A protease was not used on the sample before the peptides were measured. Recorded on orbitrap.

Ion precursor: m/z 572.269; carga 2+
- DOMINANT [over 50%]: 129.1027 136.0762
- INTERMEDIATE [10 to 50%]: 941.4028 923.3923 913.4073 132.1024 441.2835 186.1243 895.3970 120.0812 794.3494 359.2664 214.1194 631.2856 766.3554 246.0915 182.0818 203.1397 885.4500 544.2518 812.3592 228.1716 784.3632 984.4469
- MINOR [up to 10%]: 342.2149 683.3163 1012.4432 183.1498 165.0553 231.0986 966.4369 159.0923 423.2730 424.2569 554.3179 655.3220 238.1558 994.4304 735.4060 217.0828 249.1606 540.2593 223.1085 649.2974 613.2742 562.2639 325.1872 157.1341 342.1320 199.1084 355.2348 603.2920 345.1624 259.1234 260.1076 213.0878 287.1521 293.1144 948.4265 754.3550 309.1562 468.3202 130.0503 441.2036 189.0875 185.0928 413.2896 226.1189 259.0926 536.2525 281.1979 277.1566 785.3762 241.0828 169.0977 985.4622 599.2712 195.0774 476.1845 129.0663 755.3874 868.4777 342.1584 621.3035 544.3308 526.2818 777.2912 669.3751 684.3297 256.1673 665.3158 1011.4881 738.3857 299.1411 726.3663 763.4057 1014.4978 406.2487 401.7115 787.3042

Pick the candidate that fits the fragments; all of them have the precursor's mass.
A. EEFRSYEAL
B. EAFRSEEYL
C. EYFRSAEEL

A
Matched b and y ions stand at 11 for A, 3 for B and 7 for C.

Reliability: high
Marked peaks: y1 = 132.1024; y2 = 203.1397; y6 = 738.3857; y7 = 885.4500; y8 = 1014.4978; b2 = 259.0926; b4 = 562.2639; b5 = 649.2974; b6 = 812.3592; b7 = 941.4028; b8 = 1012.4432; b2-18 = 241.0828; b4-18 = 544.2518; b5-18 = 631.2856; b6-18 = 794.3494; b7-18 = 923.3923; b8-18 = 994.4304; a2 = 231.0986; a5 = 621.3035; a6 = 784.3632; a7 = 913.4073; a8 = 984.4469; int. RSYE = 536.2525; immonium F = 120.0812; immonium Y = 136.0762